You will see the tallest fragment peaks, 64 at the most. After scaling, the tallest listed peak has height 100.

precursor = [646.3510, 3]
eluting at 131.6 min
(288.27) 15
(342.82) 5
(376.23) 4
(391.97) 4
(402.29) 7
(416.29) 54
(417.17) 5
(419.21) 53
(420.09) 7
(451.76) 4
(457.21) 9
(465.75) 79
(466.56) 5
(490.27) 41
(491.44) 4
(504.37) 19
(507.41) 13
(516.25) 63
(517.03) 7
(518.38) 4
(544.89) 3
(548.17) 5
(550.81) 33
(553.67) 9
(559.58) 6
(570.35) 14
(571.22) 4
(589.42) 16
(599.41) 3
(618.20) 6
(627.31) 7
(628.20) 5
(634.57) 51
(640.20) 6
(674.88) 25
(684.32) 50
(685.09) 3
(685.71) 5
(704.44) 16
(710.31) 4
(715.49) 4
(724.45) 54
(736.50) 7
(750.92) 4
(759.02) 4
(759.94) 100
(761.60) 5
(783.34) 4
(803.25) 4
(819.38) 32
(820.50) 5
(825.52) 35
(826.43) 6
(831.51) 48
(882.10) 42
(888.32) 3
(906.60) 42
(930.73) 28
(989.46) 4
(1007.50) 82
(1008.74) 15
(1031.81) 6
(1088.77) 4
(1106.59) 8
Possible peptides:
1. (+229.16)-GVAINFVTSDDVAMLR (confidence 99%)
Error: +1.1 ppm
Intensity explained: 72%
Bond coverage: 13 of 15
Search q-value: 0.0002
From protein: RNA helicase (PAPYR_2619, A0ABQ8UPS0)
Organism: Paratrimastix pyriformis
Observed mass: 1936.031 Da
Residues the ladder does not order: G1-A3
Fragment matches:
(288.27) 15 [y2]
(342.82) 5 [n/a]
(376.23) 4 [n/a]
(391.97) 4 [n/a]
(402.29) 7 [n/a]
(416.29) 54 [n/a]
(417.17) 5 [n/a]
(419.21) 53 [y3]
(420.09) 7 [y3 iso1]
(451.76) 4 [n/a]
(457.21) 9 [b3]
(465.75) 79 [n/a]
(466.56) 5 [n/a]
(490.27) 41 [y4]
(491.44) 4 [y4 iso1]
(504.37) 19 [y9²⁺]
(507.41) 13 [b8-H2O²⁺]
(516.25) 63 [b8²⁺]
(517.03) 7 [n/a]
(518.38) 4 [n/a]
(544.89) 3 [n/a]
(548.17) 5 [n/a]
(550.81) 33 [b9-H2O²⁺]
(553.67) 9 [y10²⁺]
(559.58) 6 [n/a]
(570.35) 14 [b4]
(571.22) 4 [b4 iso1]
(589.42) 16 [y5]
(599.41) 3 [n/a]
(618.20) 6 [n/a]
(627.31) 7 [y11²⁺]
(628.20) 5 [n/a]
(634.57) 51 [n/a]
(640.20) 6 [n/a]
(674.88) 25 [b11²⁺]
(684.32) 50 [y12²⁺ or b5]
(685.09) 3 [n/a]
(685.71) 5 [n/a]
(704.44) 16 [y6]
(710.31) 4 [n/a]
(715.49) 4 [n/a]
(724.45) 54 [b12²⁺]
(736.50) 7 [n/a]
(750.92) 4 [n/a]
(759.02) 4 [n/a]
(759.94) 100 [b13²⁺]
(761.60) 5 [n/a]
(783.34) 4 [n/a]
(803.25) 4 [n/a]
(819.38) 32 [y7]
(820.50) 5 [y7 iso1]
(825.52) 35 [b14²⁺]
(826.43) 6 [n/a]
(831.51) 48 [b6]
(882.10) 42 [b15²⁺]
(888.32) 3 [n/a]
(906.60) 42 [y8]
(930.73) 28 [b7]
(989.46) 4 [n/a]
(1007.50) 82 [y9]
(1008.74) 15 [n/a]
(1031.81) 6 [b8]
(1088.77) 4 [n/a]
(1106.59) 8 [y10]

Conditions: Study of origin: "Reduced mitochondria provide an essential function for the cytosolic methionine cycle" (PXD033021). Sample organism: Paratrimastix pyriformis. Recorded for this sample: material: cells; tmt channels: differential centrifugation subcellular fractions (LOPIT). For digestion, trypsin was used. Precursors were fragmented using CID; instrument: Orbitrap Fusion. Expect fragment mass errors of up to 0.5 m/z.